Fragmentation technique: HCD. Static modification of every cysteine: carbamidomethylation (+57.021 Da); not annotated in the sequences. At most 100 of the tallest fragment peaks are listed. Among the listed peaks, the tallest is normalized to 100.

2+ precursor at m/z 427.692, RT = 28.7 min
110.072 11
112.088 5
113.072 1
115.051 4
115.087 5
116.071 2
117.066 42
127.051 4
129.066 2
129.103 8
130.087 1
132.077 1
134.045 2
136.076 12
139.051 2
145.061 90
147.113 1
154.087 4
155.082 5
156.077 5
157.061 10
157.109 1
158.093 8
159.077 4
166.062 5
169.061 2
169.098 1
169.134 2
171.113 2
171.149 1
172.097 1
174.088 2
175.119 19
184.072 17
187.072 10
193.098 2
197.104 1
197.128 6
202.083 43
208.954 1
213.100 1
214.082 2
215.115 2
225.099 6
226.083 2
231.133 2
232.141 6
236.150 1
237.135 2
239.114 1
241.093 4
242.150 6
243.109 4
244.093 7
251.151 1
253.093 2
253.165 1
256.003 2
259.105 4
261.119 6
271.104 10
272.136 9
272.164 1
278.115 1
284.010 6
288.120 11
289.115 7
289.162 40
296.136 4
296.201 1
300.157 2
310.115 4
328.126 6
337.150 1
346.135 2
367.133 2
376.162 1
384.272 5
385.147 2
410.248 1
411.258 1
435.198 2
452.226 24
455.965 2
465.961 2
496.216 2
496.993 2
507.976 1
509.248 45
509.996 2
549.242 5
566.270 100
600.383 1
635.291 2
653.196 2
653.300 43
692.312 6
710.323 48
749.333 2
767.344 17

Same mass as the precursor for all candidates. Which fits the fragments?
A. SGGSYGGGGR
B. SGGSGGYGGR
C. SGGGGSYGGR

Choice B, SGGSGGYGGR. Looking at matched b and y ions, we get 10 for A, 13 for B and 10 for C.

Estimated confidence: confident
Peak labels:
- 566.270: y(6)
- 145.061: b(2)
- 710.323: y(8)
- 509.248: y(5)
- 653.300: y(7)
- 202.083: b(3)
- 117.066: a(2)
- 289.162: y(3)
- 452.226: y(4)
- 175.119: y(1)
- 767.344: y(9)
- 184.072: b(3)-H2O
- 136.076: imm Y
- 271.104: b(4)-H2O
- 272.136: y(3)-NH3
- 158.093: y(1)-NH3
- 289.115: b(4)
- 232.141: y(2)
- 328.126: b(5)-H2O
- 692.312: y(8)-H2O
- 261.119: a(4)
- 549.242: y(6)-NH3
- 112.088: imm R-NH3
- 115.051: GG internal
- 127.051: b(2)-H2O
- 259.105: GGSG internal
- 385.147: b(6)-H2O
- 635.291: y(7)-H2O
- 435.198: y(4)-NH3
- 215.115: y(2)-NH3
- 749.333: y(9)-H2O
- 174.088: a(3)
- 346.135: b(5)
- 278.115: GGY internal
- 157.109: y(1)-H2O